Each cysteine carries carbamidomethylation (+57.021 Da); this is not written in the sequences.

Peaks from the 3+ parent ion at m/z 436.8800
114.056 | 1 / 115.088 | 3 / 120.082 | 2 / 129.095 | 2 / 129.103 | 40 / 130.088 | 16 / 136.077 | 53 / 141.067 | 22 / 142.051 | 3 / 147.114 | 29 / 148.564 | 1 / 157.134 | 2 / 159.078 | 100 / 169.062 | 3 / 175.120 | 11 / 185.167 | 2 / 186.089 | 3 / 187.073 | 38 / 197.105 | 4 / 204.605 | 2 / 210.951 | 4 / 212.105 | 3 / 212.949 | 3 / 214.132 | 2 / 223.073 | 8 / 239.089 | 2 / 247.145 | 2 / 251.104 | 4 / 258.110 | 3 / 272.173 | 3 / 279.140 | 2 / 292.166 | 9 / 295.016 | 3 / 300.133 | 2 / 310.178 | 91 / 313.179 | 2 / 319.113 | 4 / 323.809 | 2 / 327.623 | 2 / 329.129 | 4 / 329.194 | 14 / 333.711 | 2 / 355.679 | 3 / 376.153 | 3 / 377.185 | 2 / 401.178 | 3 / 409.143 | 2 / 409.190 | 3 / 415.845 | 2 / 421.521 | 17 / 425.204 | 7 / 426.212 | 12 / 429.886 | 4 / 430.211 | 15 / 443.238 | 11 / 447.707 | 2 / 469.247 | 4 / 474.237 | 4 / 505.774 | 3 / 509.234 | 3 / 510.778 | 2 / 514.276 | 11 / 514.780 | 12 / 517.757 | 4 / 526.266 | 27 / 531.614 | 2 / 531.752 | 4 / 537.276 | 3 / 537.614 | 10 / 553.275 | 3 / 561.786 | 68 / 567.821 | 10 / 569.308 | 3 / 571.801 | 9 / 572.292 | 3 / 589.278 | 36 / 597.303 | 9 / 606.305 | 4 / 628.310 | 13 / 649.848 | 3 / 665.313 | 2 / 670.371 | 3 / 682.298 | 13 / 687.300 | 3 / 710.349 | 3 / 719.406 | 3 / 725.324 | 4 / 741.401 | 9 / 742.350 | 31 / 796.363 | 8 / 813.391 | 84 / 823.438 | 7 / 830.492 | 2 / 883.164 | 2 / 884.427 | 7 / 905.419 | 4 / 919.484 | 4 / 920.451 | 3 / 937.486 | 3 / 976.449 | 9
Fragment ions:
y1 +K 147.114
y2 +Y 310.178
y3 +D 425.204
y5 +RE 710.349
y5++ 355.679
y6 +L 823.438
y7 +N 937.486
y7++ 469.247
y8++ +N 526.266
y9++ +A 561.786
y10++ +A 597.303
b2 +DA 187.073
b3 +A 258.110
b8 884.427
y1-H2O 129.103
y1-NH3 130.088
y2-H2O 292.166
y7-NH3 920.451
y8-NH3++ 517.757
y9-NH3++ 553.275
b2-H2O 169.062
a2 159.078
int. AN 186.089
int. ANN 300.133
int. RED 401.178
Y immonium 136.077
Top hit: DAANNLREDYK
Probability correct: 99%
Precursor mass error: +5.8 ppm
Share of listed intensity explained: 51%
Neutral mass: 1307.618 Da

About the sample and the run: Sampled organism(s): Homo sapiens. Fragmentation technique: HCD.